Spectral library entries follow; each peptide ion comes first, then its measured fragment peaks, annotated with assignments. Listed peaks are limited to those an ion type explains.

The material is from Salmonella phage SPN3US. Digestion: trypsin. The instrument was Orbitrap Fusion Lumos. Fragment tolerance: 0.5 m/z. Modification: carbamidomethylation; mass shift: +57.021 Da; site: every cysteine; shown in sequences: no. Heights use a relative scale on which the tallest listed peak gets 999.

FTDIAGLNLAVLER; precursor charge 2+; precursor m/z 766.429
157.1|226 y1-H2O
175.1|403 y1
221.2|224 a2
249.1|322 b2
346.2|371 b3-H2O
364.2|629 b3
417.2|236 y3
449.2|260 a4
516.3|180 y4
587.3|307 y5
700.3|253 b7-H2O or y6
814.4|420 y7
927.6|222 y8
984.6|999 y9
1055.6|902 y10
Confidence: 0.99